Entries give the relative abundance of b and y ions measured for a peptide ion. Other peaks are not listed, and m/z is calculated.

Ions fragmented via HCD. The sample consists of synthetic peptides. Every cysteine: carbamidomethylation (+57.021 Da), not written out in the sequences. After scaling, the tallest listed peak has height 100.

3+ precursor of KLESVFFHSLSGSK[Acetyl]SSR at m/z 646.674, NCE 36
175.119; 8 "y1" / 242.186; 6 "b2" / 262.151; 3 "y2" / 349.183; 2 "y3" / 371.229; 3 "b3" / 494.766; 8 "b8^2" / 538.282; 9 "b9^2" / 544.278; 19 "y10^2"
557.329; 3 "b5" / 606.321; 7 "y5" / 617.812; 3 "y11^2" / 663.342; 26 "y6" / 691.347; 5 "y12^2" / 704.398; 8 "b6" / 740.881; 3 "y13^2" / 750.374; 69 "y7"
784.397; 9 "y14^2" / 848.918; 13 "y15^2" / 851.466; 23 "b7" / 863.458; 48 "y8" / 905.460; 13 "y16^2" / 950.490; 100 "y9" / 1087.549; 40 "y10" / 1234.617; 19 "y11"
1381.686; 7 "y12"

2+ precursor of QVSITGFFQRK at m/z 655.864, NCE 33
147.113; 2 "y1" / 228.134; 21 "b2" / 303.214; 4 "y2" / 315.166; 11 "b3" / 363.208; 2 "y5^2" / 391.719; 3 "y6^2" / 431.272; 6 "y3" / 442.243; 14 "y7^2"
498.785; 3 "y8^2" / 542.301; 7 "y9^2" / 578.341; 16 "y4" / 582.812; 10 "b10^2" / 591.835; 4 "y10^2" / 725.409; 11 "y5" / 782.431; 52 "y6" / 883.478; 87 "y7"
996.562; 19 "y8" / 1083.595; 100 "y9" / 1182.663; 6 "y10"

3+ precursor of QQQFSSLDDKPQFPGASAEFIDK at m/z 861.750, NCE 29
147.113; 24 "y1" / 257.124; 37 "b2" / 262.140; 39 "y2" / 375.224; 15 "y3" / 385.183; 17 "b3" / 517.761; 25 "y10^2" / 522.292; 16 "y4" / 532.251; 4 "b4"
591.295; 6 "y11^2" / 651.335; 8 "y5" / 703.851; 12 "y13^2" / 722.372; 8 "y6" / 767.899; 13 "y14^2" / 775.368; 4 "b13^2" / 809.404; 13 "y7" / 819.400; 3 "b7"
825.412; 15 "y15^2" / 880.441; 5 "y8" / 882.926; 12 "y16^2" / 931.439; 6 "b17^2" / 937.463; 17 "y9" / 939.468; 9 "y17^2" / 982.984; 16 "y18^2" / 1026.500; 27 "y19^2"
1034.515; 100 "y10" / 1100.034; 22 "y20^2" / 1161.556; 7 "b21^2" / 1164.063; 7 "y21^2" / 1181.584; 21 "y11" / 1309.642; 4 "y12" / 1406.695; 39 "y13" / 1534.790; 3 "y14"

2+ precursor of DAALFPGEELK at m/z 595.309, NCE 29
147.113; 2 "y1" / 187.071; 44 "b2" / 258.108; 79 "b3" / 260.197; 2 "y2" / 336.682; 5 "y6^2" / 371.193; 23 "b4" / 389.239; 2 "y3" / 410.216; 7 "y7^2"
518.261; 5 "b5" / 575.304; 5 "y5" / 672.356; 100 "y6" / 819.425; 71 "y7" / 932.509; 25 "y8" / 1003.546; 12 "y9"

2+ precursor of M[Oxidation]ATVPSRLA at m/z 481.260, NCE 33
219.080; 38 "b2" / 272.166; 10 "y5^2" / 320.127; 10 "b3" / 359.240; 1 "y3" / 446.272; 3 "y4" / 543.325; 100 "y5" / 642.393; 26 "y6" / 743.441; 40 "y7"
814.478; 9 "y8"

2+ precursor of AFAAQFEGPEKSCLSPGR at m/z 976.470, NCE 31
175.119; 9 "y1" / 219.113; 36 "b2" / 232.140; 4 "y2" / 290.150; 79 "b3" / 329.193; 50 "y3" / 361.187; 36 "b4" / 416.225; 34 "y4" / 489.246; 20 "b5"
529.309; 7 "y5" / 594.296; 16 "y11^2" / 636.314; 10 "b6" / 658.817; 6 "y12^2" / 689.340; 13 "y6" / 732.351; 23 "y13^2" / 765.357; 9 "b7" / 776.372; 40 "y7"
796.380; 17 "y14^2" / 822.378; 2 "b8" / 831.899; 34 "y15^2" / 867.417; 33 "y16^2" / 904.467; 22 "y8" / 940.952; 7 "y17^2" / 1033.510; 2 "y9" / 1048.473; 2 "b10"
1130.562; 48 "y10" / 1187.584; 100 "y11" / 1263.600; 2 "b12" / 1316.626; 50 "y12" / 1463.695; 41 "y13" / 1591.753; 8 "y14"

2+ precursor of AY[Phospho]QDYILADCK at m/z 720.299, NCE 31
147.113; 29 "y1" / 307.143; 77 "y2" / 315.074; 81 "b2" / 422.170; 33 "y3" / 443.133; 28 "b3" / 493.208; 64 "y4" / 558.160; 34 "b4" / 606.292; 100 "y5"
719.376; 53 "y6" / 721.223; 6 "b5" / 882.439; 32 "y7" / 997.466; 38 "y8" / 1125.525; 28 "y9"

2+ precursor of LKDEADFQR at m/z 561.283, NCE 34
175.119; 10 "y1" / 242.186; 9 "b2" / 303.178; 2 "y2" / 357.213; 6 "b3" / 450.246; 30 "y3" / 504.741; 33 "y8^2" / 565.273; 9 "y4" / 636.310; 21 "y5"
765.353; 29 "y6" / 880.380; 100 "y7" / 1008.474; 5 "y8"

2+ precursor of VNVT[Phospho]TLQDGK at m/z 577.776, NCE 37
147.113; 44 "y1" / 204.134; 45 "y2" / 214.119; 100 "b2" / 319.161; 44 "y3" / 447.220; 36 "y4" / 560.304; 38 "y5" / 661.352; 32 "y6" / 951.418; 8 "b8"

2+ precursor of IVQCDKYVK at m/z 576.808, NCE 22
147.113; 34 "y1" / 213.160; 51 "b2" / 246.181; 9 "y2" / 341.218; 16 "b3" / 409.245; 8 "y3" / 454.221; 2 "b7^2" / 470.731; 100 "y7^2" / 501.249; 1 "b4"
503.755; 3 "b8^2" / 520.266; 71 "y8^2" / 537.340; 20 "y4" / 616.276; 15 "b5" / 652.366; 6 "y5" / 744.371; 4 "b6" / 812.397; 26 "y6" / 907.434; 11 "b7"
940.456; 58 "y7" / 1006.503; 27 "b8" / 1039.524; 4 "y8"